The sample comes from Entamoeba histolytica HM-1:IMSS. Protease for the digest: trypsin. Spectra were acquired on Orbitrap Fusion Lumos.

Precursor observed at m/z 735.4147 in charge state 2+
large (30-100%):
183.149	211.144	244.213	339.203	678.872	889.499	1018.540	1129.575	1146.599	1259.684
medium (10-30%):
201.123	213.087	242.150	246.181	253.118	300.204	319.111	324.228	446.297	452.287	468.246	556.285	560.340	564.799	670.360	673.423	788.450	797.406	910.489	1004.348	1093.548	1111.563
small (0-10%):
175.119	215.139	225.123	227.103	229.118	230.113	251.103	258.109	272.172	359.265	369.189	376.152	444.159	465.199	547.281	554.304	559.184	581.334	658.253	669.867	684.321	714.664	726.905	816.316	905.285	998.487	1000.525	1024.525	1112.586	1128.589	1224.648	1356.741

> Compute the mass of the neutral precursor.
Subtract 1.00728 from the m/z and multiply the result by 2: 1468.815 Da.

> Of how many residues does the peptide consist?
Residue count: 13.

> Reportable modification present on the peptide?
No reportable modification.

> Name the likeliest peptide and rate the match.
LPLQETDLNSLVK (very strong)

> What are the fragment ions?
183.15 a2, 211.14 b2, 678.87 y12^2, 1018.54 y9, 1146.60 y10, 1259.68 y11, 889.50 y8, 1129.58 y10-17, 339.20 int. PLQ, 246.18 y2, 673.42 y6, 797.41 b7, 788.45 y7, 670.36 y12-17^2, 564.80 y10-18^2, 446.30 y4, 201.12 int. SL, 1093.55 b10-18, 560.34 y5, 242.15 int. LQ, 1111.56 b10, 452.29 b4, 468.25 int. PLQE, 324.23 b3, 910.49 b8, 1000.53 y9-18, 1356.74 y12, 581.33 b5, 1128.59 y10-18, 669.87 y12-18^2, 1024.53 b9, 684.32 int. PLQETD, 230.11 int. QE-28, 229.12 int. DL, 359.27 y3, 1224.65 b11, 726.91 precursor-17^2, 258.11 int. QE

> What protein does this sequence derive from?
Uncharacterized protein (EHI_113590, B1N4L3), residues 293 to 305.